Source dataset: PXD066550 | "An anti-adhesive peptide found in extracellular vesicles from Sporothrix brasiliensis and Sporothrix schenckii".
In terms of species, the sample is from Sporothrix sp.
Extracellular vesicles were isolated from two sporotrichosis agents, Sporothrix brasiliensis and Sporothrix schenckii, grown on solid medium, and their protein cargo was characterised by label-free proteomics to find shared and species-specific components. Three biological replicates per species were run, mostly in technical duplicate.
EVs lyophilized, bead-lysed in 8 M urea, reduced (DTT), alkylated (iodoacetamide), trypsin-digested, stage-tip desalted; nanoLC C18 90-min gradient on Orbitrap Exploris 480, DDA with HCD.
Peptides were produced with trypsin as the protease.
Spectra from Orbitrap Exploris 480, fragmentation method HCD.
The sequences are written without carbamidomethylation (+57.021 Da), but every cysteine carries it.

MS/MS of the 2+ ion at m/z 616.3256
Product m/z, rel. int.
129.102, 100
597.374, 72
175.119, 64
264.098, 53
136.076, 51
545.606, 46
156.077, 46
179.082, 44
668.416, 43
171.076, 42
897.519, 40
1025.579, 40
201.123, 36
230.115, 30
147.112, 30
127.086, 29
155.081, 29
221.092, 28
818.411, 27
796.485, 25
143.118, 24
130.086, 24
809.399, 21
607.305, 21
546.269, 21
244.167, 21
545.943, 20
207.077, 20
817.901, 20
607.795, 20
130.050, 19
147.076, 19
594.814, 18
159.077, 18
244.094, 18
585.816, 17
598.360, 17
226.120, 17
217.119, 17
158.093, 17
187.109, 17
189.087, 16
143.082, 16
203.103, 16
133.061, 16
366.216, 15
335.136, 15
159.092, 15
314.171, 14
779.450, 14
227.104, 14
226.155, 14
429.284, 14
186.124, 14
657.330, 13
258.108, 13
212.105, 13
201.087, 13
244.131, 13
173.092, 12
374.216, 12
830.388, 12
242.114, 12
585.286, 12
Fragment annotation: 147.112 [y1]; 429.284 [y4]; 597.374 [y6]; 668.416 [y7]; 897.519 [y9]; 1025.579 [y11]; 207.077 [b1]; 264.098 [b2]; 335.136 [b3]; 129.102 [y1-H2O]; 130.086 [y1-NH3]; 779.450 [y8-NH3]; 179.082 [a1]; 212.105 [int(GAT-H2O)]; 226.120 [int(PAG)]; 230.115 [int(GAT)]; 136.076 [immonium Y]
Peptide: (+43.01)-YGATQAPAGPKK
ID confidence: 85%
Modified residues: carbamylation on the N-terminus
Chemical formula: C54H86N16O17
Calculated monoisotopic mass: 1230.6357 Da
Share of listed intensity explained: 39%
Backbone bonds with an ion: 7 of 11
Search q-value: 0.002
Precursor neutral mass: 1230.637 Da